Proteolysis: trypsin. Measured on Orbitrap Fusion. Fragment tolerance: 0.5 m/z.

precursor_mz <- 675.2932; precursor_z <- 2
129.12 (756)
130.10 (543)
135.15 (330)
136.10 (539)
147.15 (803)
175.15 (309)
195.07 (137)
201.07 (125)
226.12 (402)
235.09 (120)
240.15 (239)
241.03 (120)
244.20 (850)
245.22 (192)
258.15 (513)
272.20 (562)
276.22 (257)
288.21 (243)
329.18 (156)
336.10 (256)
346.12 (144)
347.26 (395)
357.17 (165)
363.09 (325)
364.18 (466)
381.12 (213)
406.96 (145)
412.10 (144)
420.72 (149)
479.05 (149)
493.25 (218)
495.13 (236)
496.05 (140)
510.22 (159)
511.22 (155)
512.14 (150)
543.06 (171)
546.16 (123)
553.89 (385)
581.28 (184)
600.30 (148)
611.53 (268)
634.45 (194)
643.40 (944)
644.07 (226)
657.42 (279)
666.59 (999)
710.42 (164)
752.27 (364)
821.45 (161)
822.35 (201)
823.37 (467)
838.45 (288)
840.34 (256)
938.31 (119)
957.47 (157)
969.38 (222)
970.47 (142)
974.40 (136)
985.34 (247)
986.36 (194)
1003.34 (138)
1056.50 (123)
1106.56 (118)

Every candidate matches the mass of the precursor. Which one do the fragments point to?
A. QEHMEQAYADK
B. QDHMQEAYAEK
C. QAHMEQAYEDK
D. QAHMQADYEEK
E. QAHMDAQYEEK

B

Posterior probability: 0.99
Labelled peaks:
666.59 → prec-H2O 2+
244.20 → b2
147.15 → y1
129.12 → y1-H2O
136.10 → immonium Y
258.15 → y2-H2O
823.37 → b7-NH3
364.18 → b3-NH3
226.12 → b2-H2O
347.26 → y3
553.89 → y9 2+
838.45 → y7
611.53 → y10 2+
276.22 → y2
840.34 → b7
985.34 → b8-H2O
495.13 → b4-NH3
969.38 → y8
493.25 → y4-NH3
381.12 → b3
822.35 → b7-H2O
986.36 → b8-H2O isotope
581.28 → y5
710.42 → y6
821.45 → y7-NH3
510.22 → y4
970.47 → y8 isotope
1003.34 → b8
1056.50 → b9-H2O
1106.56 → y9